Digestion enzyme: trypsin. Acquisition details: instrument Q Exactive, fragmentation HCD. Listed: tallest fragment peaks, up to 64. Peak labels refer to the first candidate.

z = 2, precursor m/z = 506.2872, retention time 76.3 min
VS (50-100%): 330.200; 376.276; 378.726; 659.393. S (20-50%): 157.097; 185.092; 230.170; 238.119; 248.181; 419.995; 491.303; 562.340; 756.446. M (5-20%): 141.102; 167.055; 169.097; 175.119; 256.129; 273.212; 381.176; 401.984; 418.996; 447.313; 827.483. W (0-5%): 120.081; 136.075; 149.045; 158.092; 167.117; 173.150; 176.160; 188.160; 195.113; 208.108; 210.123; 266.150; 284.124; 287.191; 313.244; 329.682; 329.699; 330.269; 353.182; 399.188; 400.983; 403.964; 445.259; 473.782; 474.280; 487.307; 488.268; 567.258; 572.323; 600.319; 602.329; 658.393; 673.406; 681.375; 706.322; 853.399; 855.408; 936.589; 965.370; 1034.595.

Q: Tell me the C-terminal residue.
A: Lysine (K).

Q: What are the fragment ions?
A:
* 141.102 = internal PA-CO
* 157.097 = a2
* 167.117 = internal PP-CO
* 169.097 = internal PA
* 185.092 = b2
* 195.113 = internal PP
* 230.170 = intact tag
* 238.119 = b3-H2O
* 256.129 = b3
* 266.150 = internal PAP
* 284.124 = internal PAD
* 330.200 = y4²⁺
* 353.182 = b4
* 376.276 = y1
* 378.726 = y5²⁺
* 381.176 = internal PPAD
* 474.280 = y2-NH3
* 491.303 = y2
* 562.340 = y3
* 659.393 = y4
* 756.446 = y5
* 827.483 = y6

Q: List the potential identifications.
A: SPAPPADK(tmt)
Probability correct: 0.99

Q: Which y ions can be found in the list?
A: y1, y2, y3, y4, y5 and y6.

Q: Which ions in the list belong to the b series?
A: b2, b3 and b4.

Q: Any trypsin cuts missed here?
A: No missed sites.